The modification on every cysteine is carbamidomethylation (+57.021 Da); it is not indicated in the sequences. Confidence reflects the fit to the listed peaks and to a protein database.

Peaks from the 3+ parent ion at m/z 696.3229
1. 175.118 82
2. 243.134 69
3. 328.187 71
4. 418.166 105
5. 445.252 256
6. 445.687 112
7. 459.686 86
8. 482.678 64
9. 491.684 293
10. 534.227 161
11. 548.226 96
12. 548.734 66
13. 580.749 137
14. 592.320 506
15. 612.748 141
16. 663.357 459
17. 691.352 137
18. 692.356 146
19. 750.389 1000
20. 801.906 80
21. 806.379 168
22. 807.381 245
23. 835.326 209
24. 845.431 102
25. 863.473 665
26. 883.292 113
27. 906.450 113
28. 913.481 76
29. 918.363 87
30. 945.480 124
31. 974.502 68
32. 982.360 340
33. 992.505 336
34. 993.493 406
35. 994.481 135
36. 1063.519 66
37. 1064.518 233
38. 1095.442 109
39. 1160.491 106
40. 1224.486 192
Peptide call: VSDRDM(ox)DM(ox)LELSAFGNVR - 99%
Chemical formula: C85H139N25O32S2
Precursor mass error: +0.4 ppm
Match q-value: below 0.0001
Observed mass: 2085.947 Da
Identified fragments: y1 at 175.118, internal-LE at 243.134, b7^2+ at 418.166, y4 at 445.252, b8-H2O^2+ at 482.678, b8^2+ at 491.684, b9^2+ at 548.226, y5 at 592.320, b10^2+ at 612.748, y6 at 663.357, y7 at 750.389, b7 at 835.326, y8 at 863.473, b8-CH4SO at 918.363, y9-H2O at 974.502, b8 at 982.360, b9 at 1095.442, b10-CH4SO at 1160.491, b10 at 1224.486

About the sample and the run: The sample derives from Lathyrus oleraceus. Pea chloroplasts were lysed, and membranes were separated on discontinuous then continuous sucrose gradients. Fractions were TCA-precipitated, gel-loaded and digested in-gel with trypsin. Peptides were run by nano-LC-MS/MS on a CSH C18 column with an Orbitrap Eclipse and searched with Mascot. The sample: material: chloroplast membrane fraction; extract: sucrose gradient membrane fraction, in-gel tryptic digest. Enzyme used for proteolysis: trypsin. What were the spectra measured on? Orbitrap Eclipse.